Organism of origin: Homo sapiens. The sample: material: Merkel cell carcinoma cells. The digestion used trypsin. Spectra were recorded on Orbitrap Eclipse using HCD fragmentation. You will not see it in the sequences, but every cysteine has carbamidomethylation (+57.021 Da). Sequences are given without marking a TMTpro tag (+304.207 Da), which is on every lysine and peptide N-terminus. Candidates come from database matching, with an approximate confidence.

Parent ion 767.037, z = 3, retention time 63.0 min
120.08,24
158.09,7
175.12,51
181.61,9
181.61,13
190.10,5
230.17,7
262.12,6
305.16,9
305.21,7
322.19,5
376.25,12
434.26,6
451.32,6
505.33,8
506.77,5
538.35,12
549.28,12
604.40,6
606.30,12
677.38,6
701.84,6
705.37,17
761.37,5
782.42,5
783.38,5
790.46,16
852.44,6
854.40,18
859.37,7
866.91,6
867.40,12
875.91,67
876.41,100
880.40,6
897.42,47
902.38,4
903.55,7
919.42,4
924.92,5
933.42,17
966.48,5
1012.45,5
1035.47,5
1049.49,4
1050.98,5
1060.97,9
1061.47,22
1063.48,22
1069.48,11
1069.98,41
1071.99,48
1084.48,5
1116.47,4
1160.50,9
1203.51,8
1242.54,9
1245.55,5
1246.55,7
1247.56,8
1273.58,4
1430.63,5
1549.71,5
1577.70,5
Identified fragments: y1 +R at 175.12; y2 +F at 322.19; y6 at 783.38; y7 +N at 897.42; y15^2+ at 875.91; y16^2+ +D at 933.42; b1 +E at 434.26; b2 +D at 549.28; b3 +G at 606.30; b4 +V at 705.37; b5 +F at 852.44; b6 +N at 966.48; y1-NH3 at 158.09; y2-NH3 at 305.16; y7-NH3 at 880.40; y9-NH3 at 1116.47; y10-NH3 at 1203.51; y12-NH3 at 1430.63; y13-NH3 at 1577.70; y15-H2O^2+ at 866.91; y15-NH3^2+ at 867.40; y16-NH3^2+ at 924.92; a4 at 677.38; prec-NH3^3+ at 761.37; FN internal at 262.12; immonium F at 120.08; cleaved tag at 305.21; y15^2+ isotope at 876.41
What it could be: {"EDGVFNISVDNTCSLFR with a sodium ion in place of a proton (+21.982 Da); the site is not settled": "90%"}
From protein: GMP synthase [glutamine-hydrolyzing] (GMPS, P49915); Protein's organism: Homo sapiens; Measured neutral mass: 2298.089 Da